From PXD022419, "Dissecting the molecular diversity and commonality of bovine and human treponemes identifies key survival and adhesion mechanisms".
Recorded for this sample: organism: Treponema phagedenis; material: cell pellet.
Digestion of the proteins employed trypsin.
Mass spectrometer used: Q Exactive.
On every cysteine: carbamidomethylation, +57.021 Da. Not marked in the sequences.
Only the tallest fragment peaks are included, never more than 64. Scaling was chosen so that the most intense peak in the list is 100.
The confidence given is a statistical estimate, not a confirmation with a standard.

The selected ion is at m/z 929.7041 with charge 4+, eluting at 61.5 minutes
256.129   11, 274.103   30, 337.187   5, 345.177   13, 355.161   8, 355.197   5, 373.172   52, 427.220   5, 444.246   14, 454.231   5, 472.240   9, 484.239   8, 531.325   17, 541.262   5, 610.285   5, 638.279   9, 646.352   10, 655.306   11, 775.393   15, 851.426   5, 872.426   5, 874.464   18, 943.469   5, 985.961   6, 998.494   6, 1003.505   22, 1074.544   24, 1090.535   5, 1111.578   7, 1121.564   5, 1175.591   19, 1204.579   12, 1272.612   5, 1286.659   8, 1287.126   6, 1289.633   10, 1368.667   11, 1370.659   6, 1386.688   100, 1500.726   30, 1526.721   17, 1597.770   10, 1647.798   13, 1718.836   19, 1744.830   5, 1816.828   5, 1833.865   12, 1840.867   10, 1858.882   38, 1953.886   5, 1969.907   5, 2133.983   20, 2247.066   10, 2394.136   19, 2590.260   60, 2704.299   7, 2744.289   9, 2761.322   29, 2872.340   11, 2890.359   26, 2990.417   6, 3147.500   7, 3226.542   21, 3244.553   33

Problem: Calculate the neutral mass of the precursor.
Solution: It comes to 3714.787 Da, via (m/z − 1.00728) × 4.

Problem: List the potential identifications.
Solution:
* VSADVPGTVEGNPVFIYHDAFNPNTAEVEDLKDR (99%)

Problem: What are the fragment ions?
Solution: 256.129 (int PGT) | 274.103 (int SAD) | 345.177 (a4+) | 355.161 (b4-H2O+) | 355.197 (int VPGT) | 373.172 (b4+) | 444.246 (a5+) | 454.231 (b5-H2O+) | 472.240 (b5+) | 484.239 (int PGTVE) | 531.325 (y4+) | 541.262 (int PGTVEG) | 646.352 (y5+) | 775.393 (y6+) | 874.464 (y7+) | 985.961 (y17++) | 1003.505 (y8+) | 1074.544 (y9+) | 1175.591 (y10+) | 1272.612 (y11-NH3+) | 1287.126 (y22-NH3++) | 1289.633 (y11+) | 1368.667 (y12-H2O+) | 1386.688 (y12+) | 1500.726 (y13+) | 1526.721 (b29-H2O++) | 1647.798 (y14+) | 1718.836 (y15+) | 1816.828 (y16-NH3+) | 1833.865 (y16+) | 1953.886 (y17-NH3+) | 2133.983 (y18+) | 2247.066 (y19+) | 2394.136 (y20+) | 2590.260 (y22+) | 2704.299 (y23+) | 2744.289 (y24-NH3+) | 2761.322 (y24+) | 2872.340 (y25-H2O+) | 2890.359 (y25+) | 3147.500 (y28+) | 3226.542 (y29-H2O+) | 3244.553 (y29+)

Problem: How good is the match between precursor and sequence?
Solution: m/z (calc) = 929.7023; error = +1.9 ppm.

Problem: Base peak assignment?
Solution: It is y12+ at m/z 1386.688: the last 12 residues (PNTAEVEDLKDR), charge 1+.